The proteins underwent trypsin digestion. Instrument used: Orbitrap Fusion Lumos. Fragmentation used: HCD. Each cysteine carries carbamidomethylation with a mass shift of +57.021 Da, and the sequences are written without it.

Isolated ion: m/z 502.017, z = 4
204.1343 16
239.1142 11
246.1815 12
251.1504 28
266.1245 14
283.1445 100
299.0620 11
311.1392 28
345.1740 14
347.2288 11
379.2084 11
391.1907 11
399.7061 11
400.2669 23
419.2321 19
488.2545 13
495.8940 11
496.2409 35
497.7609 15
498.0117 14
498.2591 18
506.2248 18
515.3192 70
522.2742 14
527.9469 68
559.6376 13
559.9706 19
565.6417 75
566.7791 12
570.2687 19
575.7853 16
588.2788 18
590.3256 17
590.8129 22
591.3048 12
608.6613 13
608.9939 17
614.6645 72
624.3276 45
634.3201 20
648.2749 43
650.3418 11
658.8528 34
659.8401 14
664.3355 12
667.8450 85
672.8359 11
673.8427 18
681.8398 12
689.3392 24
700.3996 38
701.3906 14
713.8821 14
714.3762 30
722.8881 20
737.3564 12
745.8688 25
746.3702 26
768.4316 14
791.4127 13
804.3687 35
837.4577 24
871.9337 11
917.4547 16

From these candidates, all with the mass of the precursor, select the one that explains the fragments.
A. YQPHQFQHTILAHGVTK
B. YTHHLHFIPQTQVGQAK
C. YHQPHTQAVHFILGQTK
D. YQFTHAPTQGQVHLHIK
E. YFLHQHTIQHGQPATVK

Answer: E (YFLHQHTIQHGQPATVK). Counting the matched b and y ions gives 2 for A, 1 for B, 1 for C, 1 for D and 18 for E.

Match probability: 99%
Assignments:
- y2, 246.1815
- internal LH, 251.1504
- internal HQ, 266.1245
- a2, 283.1445
- b2, 311.1392
- b5^2, 345.1740
- y3, 347.2288
- internal LHQ, 379.2084
- y8^2, 419.2321
- parent-NH3^4, 497.7609
- parent-NH3^4 isotope, 498.0117
- parent-NH3^4 2nd isotope, 498.2591
- y5, 515.3192
- y14^3, 527.9469
- y15^3, 565.6417
- y11^2, 590.3256
- y16^3, 614.6645
- y12-NH3^2, 650.3418
- y12^2, 658.8528
- b11-H2O^2, 672.8359
- b11^2, 681.8398
- b5, 689.3392
- y7, 700.3996
- y13-H2O^2, 713.8821
- y13-NH3^2, 714.3762
- y13^2, 722.8881
- b12-NH3^2, 737.3564
- b12^2, 745.8688
- b12^2 isotope, 746.3702
- y14^2, 791.4127
- y8, 837.4577
Probably co-isolated: HTYSVIDCEPKR/3 at m/z 502.25, with b2 239.1142, y3 400.2669, b5 588.2788, y6 804.3687, y7 917.4547